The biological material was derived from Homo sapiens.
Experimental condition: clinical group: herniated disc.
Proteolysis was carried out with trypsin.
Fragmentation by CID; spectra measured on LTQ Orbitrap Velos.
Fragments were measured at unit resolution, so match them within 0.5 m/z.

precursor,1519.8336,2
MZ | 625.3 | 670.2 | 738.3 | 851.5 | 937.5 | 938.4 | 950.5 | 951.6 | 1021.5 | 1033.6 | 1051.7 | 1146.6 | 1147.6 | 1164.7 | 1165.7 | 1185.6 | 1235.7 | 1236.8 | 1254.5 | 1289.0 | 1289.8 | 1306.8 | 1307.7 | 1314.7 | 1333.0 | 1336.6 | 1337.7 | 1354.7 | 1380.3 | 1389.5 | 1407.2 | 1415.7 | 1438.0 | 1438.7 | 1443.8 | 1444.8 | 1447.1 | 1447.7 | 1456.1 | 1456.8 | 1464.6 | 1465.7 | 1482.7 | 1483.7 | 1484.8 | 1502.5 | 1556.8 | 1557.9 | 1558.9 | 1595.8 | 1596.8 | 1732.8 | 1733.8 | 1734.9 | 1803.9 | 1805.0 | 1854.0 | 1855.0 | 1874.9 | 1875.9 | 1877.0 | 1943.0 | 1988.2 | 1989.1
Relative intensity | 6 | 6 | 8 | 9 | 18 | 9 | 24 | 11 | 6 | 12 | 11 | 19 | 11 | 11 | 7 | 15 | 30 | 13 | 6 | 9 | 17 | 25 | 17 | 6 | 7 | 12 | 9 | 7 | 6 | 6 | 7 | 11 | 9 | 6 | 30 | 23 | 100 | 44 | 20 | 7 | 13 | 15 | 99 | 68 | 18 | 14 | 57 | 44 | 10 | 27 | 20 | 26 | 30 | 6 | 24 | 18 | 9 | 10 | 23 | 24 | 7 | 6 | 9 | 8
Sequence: LLSHC(pam)LLVTLAAHLPAEFTPAVHASLDK (prob. 0.70)
Observed mass: 3037.653 Da
Peak annotations: b5+ = 625.3, y6+ = 670.2, b6+ = 738.3, b7+ = 851.5, y9+ = 937.5, y9+ 13C = 938.4, b8+ = 950.5, b8+ 13C = 951.6, y10-NH3+ = 1021.5, b9-H2O+ = 1033.6, b9+ or b19++ = 1051.7, b10-H2O+ = 1146.6, b10-H2O+ 13C = 1147.6, b10+ = 1164.7, b10+ 13C = 1165.7, y11+ = 1185.6, b11+ = 1235.7, b11+ 13C = 1236.8, b12+ = 1306.8, b12+ 13C = 1307.7, y12+ = 1314.7, b26-H2O++ = 1380.3, b26++ = 1389.5, y26++ = 1407.2, a13+ = 1415.7, b13+ = 1443.8, b13+ 13C = 1444.8, b27++ = 1447.1, y14-NH3+ = 1465.7, y14+ = 1482.7, y14+ 13C = 1483.7, b14+ = 1556.8, b14+ 13C = 1557.9, y15+ = 1595.8, y15+ 13C = 1596.8, y16+ = 1732.8, y16+ 13C = 1733.8, y17+ = 1803.9, y17+ 13C = 1805.0, b17+ = 1854.0, b17+ 13C = 1855.0, y18+ = 1874.9, y18+ 13C = 1875.9, y19+ = 1988.2, y19+ 13C = 1989.1